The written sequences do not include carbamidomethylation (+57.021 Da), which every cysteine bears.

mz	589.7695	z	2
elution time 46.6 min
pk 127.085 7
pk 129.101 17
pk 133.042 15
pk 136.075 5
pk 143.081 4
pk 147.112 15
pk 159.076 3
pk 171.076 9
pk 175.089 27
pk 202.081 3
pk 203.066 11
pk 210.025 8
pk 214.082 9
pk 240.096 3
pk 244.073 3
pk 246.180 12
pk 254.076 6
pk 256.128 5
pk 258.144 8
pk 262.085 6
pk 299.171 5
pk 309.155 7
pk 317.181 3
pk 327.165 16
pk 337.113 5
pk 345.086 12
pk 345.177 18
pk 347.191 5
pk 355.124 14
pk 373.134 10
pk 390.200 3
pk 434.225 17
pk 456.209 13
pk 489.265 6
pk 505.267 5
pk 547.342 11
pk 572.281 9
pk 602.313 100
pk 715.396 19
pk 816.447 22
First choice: DSCTLPASAEK (very high, 99%)
Mods: only the fixed ones; Chemical formula: C47H79N13O20S; Theoretical neutral mass: 1177.5285 Da; Error: -3.4 ppm; Cleavages seen: 8 of 10; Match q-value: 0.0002; Protein match: Complement component C7 (C7, P10643); Residues: 761-771; Organism: Homo sapiens; Precursor neutral mass: 1177.524 Da
Peak labels: 147.112 is y1, 347.191 is y3, 434.225 is y4, 505.267 is y5, 602.313 is y6, 715.396 is y7, 816.447 is y8, 203.066 is b2, 129.101 is y1-H2O, 258.144 is y2-H2O, 345.086 is b3-H2O, 159.076 is internal AS, 244.073 is internal CT-H2O, 256.128 is internal PAS, 262.085 is internal CT, 327.165 is internal PASA, 456.209 is internal PASAE, 133.042 is immonium C(cam)

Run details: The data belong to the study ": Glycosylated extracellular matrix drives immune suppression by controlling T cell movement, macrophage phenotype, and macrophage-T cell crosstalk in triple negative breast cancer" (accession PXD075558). The sample analysed here came from Homo sapiens. The enzyme used for digestion was trypsin. The mass spectrometer used for acquisition was Q Exactive.